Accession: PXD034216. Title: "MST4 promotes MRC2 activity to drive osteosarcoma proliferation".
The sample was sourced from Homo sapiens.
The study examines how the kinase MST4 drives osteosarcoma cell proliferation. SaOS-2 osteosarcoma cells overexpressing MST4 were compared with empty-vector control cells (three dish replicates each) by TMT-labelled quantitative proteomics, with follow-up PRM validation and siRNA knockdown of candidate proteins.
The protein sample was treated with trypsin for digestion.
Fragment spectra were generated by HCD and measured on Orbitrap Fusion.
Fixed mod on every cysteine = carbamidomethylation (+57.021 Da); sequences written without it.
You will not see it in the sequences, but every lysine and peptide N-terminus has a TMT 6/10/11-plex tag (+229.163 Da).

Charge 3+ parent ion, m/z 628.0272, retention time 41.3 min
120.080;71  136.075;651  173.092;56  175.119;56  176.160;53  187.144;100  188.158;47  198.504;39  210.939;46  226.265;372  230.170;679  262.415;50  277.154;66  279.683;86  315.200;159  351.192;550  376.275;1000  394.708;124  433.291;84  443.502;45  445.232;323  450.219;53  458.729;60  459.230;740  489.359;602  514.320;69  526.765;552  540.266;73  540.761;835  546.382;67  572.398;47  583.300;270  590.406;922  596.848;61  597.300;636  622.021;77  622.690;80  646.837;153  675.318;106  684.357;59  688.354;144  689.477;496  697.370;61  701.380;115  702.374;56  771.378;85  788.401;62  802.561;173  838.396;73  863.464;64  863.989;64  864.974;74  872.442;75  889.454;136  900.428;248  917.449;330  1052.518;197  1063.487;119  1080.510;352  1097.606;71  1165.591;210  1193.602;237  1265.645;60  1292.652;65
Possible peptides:
1) AREDSEYLVTLK, firm
Modifications: only the fixed ones
Precursor error: -0.8 ppm
Share of listed intensity explained: 73%
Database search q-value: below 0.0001
Order taken from the database: A1-D4
Ion assignments:
y1 376.28
y2 489.36
y3 590.41
y4 689.48
y5 802.56
b4 701.38
b4^2 351.19
b5 788.40
b5^2 394.71
b6 917.45
b6^2 459.23
b7 1080.51
b7^2 540.76
b8 1193.60
b8^2 597.30
b9 1292.65
b9^2 646.84
b10^2 697.37
y3-H2O 572.40
b4-NH3 684.36
b5-NH3 771.38
b6-NH3 900.43
b6-H2O^2 450.22
b7-NH3 1063.49
b10-H2O^2 688.35
a6 889.45
a7 1052.52
prec-H2O^3 622.02
int. YL 277.15
Imm-Y 136.08
intact tag 230.17